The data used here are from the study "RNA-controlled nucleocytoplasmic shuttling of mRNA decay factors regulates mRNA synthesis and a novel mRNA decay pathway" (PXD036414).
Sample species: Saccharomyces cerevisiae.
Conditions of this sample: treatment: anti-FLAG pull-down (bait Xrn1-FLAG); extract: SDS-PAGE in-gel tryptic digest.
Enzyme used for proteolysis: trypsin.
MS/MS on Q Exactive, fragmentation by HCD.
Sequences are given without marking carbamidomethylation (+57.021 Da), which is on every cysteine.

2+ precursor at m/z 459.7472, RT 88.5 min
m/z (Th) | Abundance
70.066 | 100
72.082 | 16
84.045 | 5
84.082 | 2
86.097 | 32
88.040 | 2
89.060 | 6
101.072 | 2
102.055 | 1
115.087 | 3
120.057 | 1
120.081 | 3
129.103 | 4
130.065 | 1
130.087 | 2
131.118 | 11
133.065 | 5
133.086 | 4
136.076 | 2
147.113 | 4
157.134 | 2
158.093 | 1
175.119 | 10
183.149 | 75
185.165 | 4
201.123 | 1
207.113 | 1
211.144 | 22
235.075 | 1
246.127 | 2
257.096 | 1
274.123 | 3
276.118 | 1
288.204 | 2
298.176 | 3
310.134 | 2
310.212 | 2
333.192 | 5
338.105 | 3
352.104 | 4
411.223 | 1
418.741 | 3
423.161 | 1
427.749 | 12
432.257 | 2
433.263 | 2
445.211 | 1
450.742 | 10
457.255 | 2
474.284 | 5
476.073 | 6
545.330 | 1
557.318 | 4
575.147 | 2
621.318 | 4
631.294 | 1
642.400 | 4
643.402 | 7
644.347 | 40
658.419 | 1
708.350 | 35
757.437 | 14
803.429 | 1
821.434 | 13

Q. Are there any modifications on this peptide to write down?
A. Yes: oxidation on M4.

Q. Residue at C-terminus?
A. Arginine (R).

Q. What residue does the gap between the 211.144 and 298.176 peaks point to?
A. Observed difference: 87.032. Matching residue: serine (S). Residue mass: 87.032.

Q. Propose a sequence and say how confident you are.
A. PLSM(ox)WLR
Match confidence: 99%
Also possible: none in contention

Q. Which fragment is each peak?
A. {"imm. P": 70.066, "a(2)": 183.149, "y(5)": 708.350, "imm. L/I": 86.097, "b(2)": 211.144, "y(6)-64": 757.437, "y(6)": 821.434, "precursor-64(2+)": 427.749, "y(1)": 175.119, "precursor-18(2+)": 450.742, "y(3)": 474.284, "y(4)": 621.318, "y(4)-64": 557.318, "b(3)": 298.176, "y(2)": 288.204, "y(3)-17": 457.255, "y(6)(2+)": 411.223, "y(1)-17": 158.093, "b(4)": 445.211, "y(6)-18": 803.429, "b(5)": 631.294, "int(SM(ox))": 235.075, "int(LS)": 201.123}